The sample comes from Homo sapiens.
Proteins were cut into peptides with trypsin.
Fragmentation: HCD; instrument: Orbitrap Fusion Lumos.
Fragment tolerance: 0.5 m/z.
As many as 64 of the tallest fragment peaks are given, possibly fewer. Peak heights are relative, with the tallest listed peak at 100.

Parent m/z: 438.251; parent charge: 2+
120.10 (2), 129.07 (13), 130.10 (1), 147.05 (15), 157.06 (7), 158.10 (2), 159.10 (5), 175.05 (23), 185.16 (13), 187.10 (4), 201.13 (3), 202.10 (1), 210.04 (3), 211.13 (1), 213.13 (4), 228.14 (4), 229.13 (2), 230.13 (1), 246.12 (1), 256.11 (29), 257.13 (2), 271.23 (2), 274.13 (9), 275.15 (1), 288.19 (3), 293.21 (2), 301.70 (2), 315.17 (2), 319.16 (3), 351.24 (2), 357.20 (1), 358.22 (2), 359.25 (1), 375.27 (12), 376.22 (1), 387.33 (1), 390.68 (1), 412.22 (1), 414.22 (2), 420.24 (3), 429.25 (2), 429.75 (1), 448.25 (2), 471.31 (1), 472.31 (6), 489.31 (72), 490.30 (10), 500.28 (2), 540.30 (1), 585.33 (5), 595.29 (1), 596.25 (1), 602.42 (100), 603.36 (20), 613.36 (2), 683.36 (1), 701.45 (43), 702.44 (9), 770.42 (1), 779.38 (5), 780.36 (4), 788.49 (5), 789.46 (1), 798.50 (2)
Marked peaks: y2 = 288.19; y3 = 375.27; y4 = 489.31; y5 = 602.42; y5²⁺ = 301.70; y6 = 701.45; y7 = 788.49; b3 = 274.13; y2-NH3 = 271.23; y3-NH3 = 358.22; y4-NH3 = 472.31; y5-NH3 = 585.33; b2-H2O = 157.06; b3-H2O = 256.11; a2 = 147.05; b2 or y1 = 175.05; y3 iso1 = 376.22; y4 iso1 = 490.30; y5 iso1 = 603.36; y6 iso1 = 702.44; y7 iso1 = 789.46
First choice: SSVINSIR
ID confidence: very strong, 99%
Could also be: none in contention
PTMs: none | Elemental formula: C36H66N12O13 | Calculated mass: 874.4872 Da | Matched intensity: 77% | Cleavages seen: 6 of 7 | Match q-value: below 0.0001 | Protein: LINE-1 type transposase domain-containing protein 1 (L1TD1, Q5T7N2) | Position in protein: 619-626 | Precursor neutral mass: 874.487 Da